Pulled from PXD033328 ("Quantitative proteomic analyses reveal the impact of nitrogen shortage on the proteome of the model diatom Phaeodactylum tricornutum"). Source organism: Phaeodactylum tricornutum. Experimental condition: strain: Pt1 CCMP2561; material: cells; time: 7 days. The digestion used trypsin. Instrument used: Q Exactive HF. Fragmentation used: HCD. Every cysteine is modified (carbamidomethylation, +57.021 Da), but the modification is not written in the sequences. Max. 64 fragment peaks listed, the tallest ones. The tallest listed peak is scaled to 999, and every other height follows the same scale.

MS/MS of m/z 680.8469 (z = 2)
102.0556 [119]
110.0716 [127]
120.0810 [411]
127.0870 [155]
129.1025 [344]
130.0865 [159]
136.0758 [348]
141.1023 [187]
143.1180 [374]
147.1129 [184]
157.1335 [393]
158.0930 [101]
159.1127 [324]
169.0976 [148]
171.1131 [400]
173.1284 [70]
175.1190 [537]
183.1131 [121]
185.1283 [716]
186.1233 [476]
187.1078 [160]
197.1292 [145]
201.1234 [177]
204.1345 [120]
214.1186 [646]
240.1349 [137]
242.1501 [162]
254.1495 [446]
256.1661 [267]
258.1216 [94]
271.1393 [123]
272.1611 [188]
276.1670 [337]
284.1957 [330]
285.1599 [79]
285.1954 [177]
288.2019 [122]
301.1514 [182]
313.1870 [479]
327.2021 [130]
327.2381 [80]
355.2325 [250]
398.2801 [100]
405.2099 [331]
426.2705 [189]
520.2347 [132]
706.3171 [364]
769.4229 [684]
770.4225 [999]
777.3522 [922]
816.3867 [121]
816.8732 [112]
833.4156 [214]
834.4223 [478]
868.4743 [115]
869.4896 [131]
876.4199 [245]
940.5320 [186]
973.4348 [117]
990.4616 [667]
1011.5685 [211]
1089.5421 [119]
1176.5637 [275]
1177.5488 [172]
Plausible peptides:
1. LASVNVAWDETR, near certain
Monoisotopic mass: 1359.6783 Da | Precursor mass error: +0.7 ppm | Backbone bonds with an ion: 10 of 11 | From protein: Ribokinase (PHATR_10546, B5Y5L0)
Matched peaks: y1 175.1190; y2 276.1670; y3 405.2099; y4 520.2347; y5 706.3171; y6 777.3522; y7 876.4199; y8 990.4616; y9 1089.5421; y10 1176.5637; b2 185.1283; b3 272.1611; y1-NH3 158.0930; y8-NH3 973.4348; b3-H2O 254.1495; a2 157.1335; int(SVN) 301.1514; int(VNV) 313.1870; immonium E 102.0556
Likely also present: AVIAAVPSVEM[Oxidation]VR/2 at m/z 679.38, with b2 171.1131; b3 284.1957; b4 355.2325; b5 426.2705; y7 833.4156